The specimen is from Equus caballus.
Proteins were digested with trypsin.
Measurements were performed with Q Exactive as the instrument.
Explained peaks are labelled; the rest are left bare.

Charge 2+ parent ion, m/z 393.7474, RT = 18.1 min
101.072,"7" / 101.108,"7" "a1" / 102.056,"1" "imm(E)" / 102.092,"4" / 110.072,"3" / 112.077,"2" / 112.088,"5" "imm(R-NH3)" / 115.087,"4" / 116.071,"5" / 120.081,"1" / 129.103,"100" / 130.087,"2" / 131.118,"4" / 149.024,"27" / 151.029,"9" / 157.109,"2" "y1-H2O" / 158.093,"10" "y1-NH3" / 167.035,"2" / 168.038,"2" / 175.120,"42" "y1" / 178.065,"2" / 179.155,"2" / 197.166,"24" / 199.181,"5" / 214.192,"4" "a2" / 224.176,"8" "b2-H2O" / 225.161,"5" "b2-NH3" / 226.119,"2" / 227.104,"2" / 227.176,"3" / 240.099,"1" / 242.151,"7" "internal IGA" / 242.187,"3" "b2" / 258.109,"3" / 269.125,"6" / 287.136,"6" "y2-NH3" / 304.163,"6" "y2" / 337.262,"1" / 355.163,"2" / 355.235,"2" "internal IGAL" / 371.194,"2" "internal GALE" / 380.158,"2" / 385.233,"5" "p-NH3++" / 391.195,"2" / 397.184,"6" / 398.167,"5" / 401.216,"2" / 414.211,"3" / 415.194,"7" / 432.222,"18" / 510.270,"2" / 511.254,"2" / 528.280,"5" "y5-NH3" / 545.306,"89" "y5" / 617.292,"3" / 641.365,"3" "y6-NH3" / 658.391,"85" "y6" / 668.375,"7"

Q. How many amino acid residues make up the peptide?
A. Length: 7 residues.

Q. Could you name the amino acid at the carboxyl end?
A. Arginine, i.e. R.

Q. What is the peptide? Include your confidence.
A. {"KIGALER": "95%"}

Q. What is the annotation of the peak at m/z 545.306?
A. The peak at m/z 545.306 is the ion y5, which here means the last 5 residues (GALER), charge 1+.

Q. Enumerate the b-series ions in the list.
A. b2.